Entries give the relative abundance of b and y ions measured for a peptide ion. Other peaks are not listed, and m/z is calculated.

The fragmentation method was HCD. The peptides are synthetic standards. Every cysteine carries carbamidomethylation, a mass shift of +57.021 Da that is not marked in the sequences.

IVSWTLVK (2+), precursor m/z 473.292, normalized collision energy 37
147.113	51	y1
213.160	65	b2
246.181	72	y2
300.192	5	b3
359.265	52	y3
460.313	65	y4
486.271	1	b4
587.319	14	b5
646.392	18	y5
733.424	100	y6
832.493	25	y7

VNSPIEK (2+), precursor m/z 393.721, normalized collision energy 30
147.113	88	y1
214.119	41	b2
276.155	30	y2
287.166	15	y5^2
486.292	60	y4
573.324	85	y5
687.367	100	y6

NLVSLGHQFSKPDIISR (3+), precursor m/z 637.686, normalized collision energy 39
175.119	40	y1
228.134	58	b2
262.151	10	y2
327.203	26	b3
350.703	8	y6^2
375.235	13	y3
414.235	3	b4
488.319	78	y4
595.830	10	y10^2
603.346	18	y5
664.359	19	y11^2
692.870	14	y12^2
700.399	100	y6
749.412	9	y13^2
792.928	25	y14^2
828.494	18	y7
842.462	13	y15^2
915.526	49	y8
996.526	2	b9
1062.594	73	y9
1190.653	41	y10
1384.733	5	y12

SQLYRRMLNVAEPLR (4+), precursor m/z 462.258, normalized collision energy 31
175.119	22	y1
193.132	16	y3^2
216.098	4	b2
288.203	9	y2
329.182	1	b3
385.256	79	y3
388.210	3	b9^3
456.269	1	y8^2
468.248	2	b7^2
514.298	35	y4
524.790	4	b8^2
544.312	12	y13^3
581.811	100	b9^2
585.336	13	y5
586.998	3	y14^3
631.345	54	b10^2
666.864	36	b11^2
731.385	8	b12^2
836.454	2	b14^2

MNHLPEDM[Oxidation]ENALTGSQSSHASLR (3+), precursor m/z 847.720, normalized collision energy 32
175.119	19	y1
292.169	5	y5^2
375.235	11	y3
383.150	100	b3
446.272	16	y4
496.234	46	b4
515.257	5	y10^2
565.781	11	y11^2
583.331	10	y5
649.761	6	b11^2
670.363	12	y6
757.395	23	y7
837.356	6	b7
885.454	14	y8
972.486	16	y9
1023.463	19	y19^2
1029.507	41	y10
1130.555	60	y11
1243.639	17	y12
1298.514	5	b11
1314.676	6	y13
1411.598	5	b12

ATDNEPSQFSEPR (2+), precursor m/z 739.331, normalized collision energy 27
173.092	5	b2
175.119	2	y1
272.172	26	y2
288.119	2	b3
382.190	1	y6^2
401.214	5	y3
402.162	6	b4
474.233	13	y8^2
488.246	11	y4
531.205	29	b5
538.754	1	y9^2
595.775	1	y10^2
628.257	1	b6
635.315	14	y5
653.289	1	y11^2
703.813	1	y12^2
715.289	1	b7
763.373	3	y6
843.348	2	b8
850.405	6	y7
947.458	100	y8
990.416	1	b9
1076.501	6	y9
1190.544	4	y10
1206.491	1	b11
1305.571	4	y11

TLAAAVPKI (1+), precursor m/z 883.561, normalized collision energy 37
215.139	60	b2
260.197	59	y2
286.176	86	b3
357.213	67	b4
357.250	100	y3
428.250	47	b5

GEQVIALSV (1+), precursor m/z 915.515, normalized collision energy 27
187.071	4	b2
205.118	3	y2
315.130	43	b3
318.202	3	y3
389.239	1	y4
414.198	74	b4
502.324	9	y5
527.282	43	b5
598.320	100	b6
601.392	2	y6
711.404	62	b7
729.451	1	y7
798.436	21	b8